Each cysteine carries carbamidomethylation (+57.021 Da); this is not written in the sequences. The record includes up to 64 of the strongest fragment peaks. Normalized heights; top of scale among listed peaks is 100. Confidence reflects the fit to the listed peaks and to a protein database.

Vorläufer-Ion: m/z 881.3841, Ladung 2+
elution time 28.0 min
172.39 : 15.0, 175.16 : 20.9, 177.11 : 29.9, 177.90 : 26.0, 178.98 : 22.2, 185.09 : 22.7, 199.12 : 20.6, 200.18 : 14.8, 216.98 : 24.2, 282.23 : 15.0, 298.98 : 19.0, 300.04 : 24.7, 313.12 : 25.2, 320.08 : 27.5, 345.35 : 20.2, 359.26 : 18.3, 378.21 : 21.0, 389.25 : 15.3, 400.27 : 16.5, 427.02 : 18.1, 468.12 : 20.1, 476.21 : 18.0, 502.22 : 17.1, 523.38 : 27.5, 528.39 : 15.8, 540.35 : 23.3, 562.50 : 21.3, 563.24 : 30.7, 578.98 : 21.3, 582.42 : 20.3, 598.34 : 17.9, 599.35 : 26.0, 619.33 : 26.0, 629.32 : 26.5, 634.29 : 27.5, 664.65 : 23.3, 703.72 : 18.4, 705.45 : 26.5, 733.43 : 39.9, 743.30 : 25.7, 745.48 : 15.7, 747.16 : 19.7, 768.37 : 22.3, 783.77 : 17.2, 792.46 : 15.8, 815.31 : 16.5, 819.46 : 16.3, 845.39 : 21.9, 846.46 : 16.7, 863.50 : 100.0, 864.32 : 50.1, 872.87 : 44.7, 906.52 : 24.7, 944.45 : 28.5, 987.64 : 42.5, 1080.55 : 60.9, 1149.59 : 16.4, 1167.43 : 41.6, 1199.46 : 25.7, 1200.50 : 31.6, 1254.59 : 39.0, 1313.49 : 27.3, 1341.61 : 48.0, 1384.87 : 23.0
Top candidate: GFDTSSSSSNSAASSSFK[Label:13C(6)15N(2)]
Confidence: firm
Mods: a heavy SILAC label on K18 | Theoretical neutral mass: 1760.7581 Da | Precursor mass error: -2.5 ppm | Matched intensity: 26% | Bonds covered: 12 of 17 | Protein: Nuclear pore complex protein Nup153 (NUP153, P49790) | Protein's organism: Homo sapiens | Neutral mass: 1760.754 Da
Marked peaks:
- 177.11: a2
- 320.08: b3
- 389.25: y3
- 476.21: y4
- 563.24: y5
- 634.29: y6
- 705.45: y7
- 792.46: y8
- 906.52: y9
- 1080.55: y11
- 1167.43: y12
- 1199.46: b13
- 1254.59: y13
- 1341.61: y14

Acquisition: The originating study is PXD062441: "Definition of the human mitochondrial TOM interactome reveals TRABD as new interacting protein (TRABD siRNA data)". Sample species: Homo sapiens. The sample: strain: HEK293 Flp-In T-REx; material: whole cell lysate; medium: SILAC DMEM high glucose with 10% dialyzed FBS; time: 72 h after siRNA transfection; silac mix: TRABD siRNA versus non-targeting siRNA. Protein digestion was performed with trypsin. Mass spectrometer Orbitrap Ascend, fragmentation HCD. The fragment scans are low resolution (about ±0.5 m/z).